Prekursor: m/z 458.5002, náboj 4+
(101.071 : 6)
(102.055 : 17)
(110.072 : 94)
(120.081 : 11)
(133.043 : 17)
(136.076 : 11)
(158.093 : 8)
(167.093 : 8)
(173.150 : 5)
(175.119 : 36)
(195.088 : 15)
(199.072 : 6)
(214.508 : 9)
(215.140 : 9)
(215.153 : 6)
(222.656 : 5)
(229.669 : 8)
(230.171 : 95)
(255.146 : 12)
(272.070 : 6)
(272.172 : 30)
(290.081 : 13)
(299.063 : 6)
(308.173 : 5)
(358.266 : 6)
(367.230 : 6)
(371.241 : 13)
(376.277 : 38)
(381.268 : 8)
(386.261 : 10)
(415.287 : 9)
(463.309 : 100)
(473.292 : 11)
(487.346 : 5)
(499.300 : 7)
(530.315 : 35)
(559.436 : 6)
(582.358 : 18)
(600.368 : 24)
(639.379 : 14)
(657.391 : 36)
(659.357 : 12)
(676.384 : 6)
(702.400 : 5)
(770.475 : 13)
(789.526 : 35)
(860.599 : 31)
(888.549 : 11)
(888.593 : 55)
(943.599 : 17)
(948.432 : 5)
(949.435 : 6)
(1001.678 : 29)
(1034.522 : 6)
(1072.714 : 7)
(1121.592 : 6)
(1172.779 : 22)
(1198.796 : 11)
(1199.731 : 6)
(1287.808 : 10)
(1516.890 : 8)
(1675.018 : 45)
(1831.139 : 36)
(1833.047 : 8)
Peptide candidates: {"(+229.16)-KGDEC(+57.02)ELLGHSK(+229.16)": "55%", "K(+229.16)GDEC(+57.02)ELLGHSK(+229.16)": "45%"}
Too few site-determining ions to place the modification firmly.
From protein: Elongation factor Tu, mitochondrial (TUFM, P49411)
Neutral mass: 1829.972 Da
Identified fragments (first sequence):
ion	m/z
y2	463.309
whole tag	230.171
immonium H	110.072
y1	376.277
y4	657.391
b3	530.315
y3	600.368
y3-H2O	582.358
immonium E	102.055
immonium C(cam)	133.043
y4-H2O	639.379
y5	770.475
b4	659.357
b2	415.287
b6 13C	949.435
b1	358.266
int(LGH)	308.173
b6	948.432

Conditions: Source organism: Homo sapiens. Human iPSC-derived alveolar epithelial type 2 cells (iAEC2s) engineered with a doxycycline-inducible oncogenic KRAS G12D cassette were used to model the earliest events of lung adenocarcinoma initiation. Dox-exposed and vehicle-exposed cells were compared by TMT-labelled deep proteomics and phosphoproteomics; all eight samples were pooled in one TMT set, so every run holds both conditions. Sample details: strain: iPSC line with NKX2-1 GFP and SFTPC tdTomato reporters; material: iPSC-derived alveolar epithelial type 2 cells; genotype: doxycycline-inducible KRAS G12D in AAVS1; extract: whole proteome; tmt mix: doxycycline vs vehicle. Proteins were subjected to digestion with trypsin. The mass spectrometer was Q Exactive HF-X. Where isotope peaks gave a fragment's charge, it was converted to its singly charged m/z.